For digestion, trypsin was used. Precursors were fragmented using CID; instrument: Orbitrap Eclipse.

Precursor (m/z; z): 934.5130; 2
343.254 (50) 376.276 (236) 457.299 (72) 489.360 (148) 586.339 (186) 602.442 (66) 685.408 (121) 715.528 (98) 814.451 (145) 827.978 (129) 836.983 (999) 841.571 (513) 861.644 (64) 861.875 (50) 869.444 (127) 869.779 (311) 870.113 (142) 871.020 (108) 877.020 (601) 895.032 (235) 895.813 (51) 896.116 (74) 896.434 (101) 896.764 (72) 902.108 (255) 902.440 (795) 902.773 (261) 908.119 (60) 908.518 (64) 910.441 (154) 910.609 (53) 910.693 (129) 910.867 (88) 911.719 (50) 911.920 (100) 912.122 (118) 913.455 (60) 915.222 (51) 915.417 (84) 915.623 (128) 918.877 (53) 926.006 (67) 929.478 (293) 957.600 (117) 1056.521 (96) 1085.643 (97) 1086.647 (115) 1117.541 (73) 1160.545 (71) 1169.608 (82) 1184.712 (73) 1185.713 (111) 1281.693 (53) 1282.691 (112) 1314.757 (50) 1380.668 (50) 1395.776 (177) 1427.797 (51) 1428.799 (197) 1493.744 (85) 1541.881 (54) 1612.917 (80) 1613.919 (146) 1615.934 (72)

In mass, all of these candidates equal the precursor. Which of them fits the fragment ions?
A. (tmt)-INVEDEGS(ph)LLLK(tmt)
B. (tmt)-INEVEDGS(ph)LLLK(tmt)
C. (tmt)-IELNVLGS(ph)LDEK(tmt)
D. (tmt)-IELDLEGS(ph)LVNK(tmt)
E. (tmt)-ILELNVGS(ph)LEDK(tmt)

Candidate B: (tmt)-INEVEDGS(ph)LLLK(tmt). b and y ions matched: 8 for A, 11 for B, 3 for C, 2 for D and 3 for E.

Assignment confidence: 99%
Peak annotations:
mz,ion
343.254,b1
376.276,y1
457.299,b2
489.360,y2
586.339,b3
602.442,y3
685.408,b4
715.528,y4
814.451,b5
841.571,y6-H3PO4
926.006,precursor-NH3++
929.478,b6
1085.643,y8-H3PO4
1086.647,y8-H3PO4 isotope
1184.712,y9-H3PO4
1281.693,b10-H3PO4
1282.691,y9
1427.797,y11-H3PO4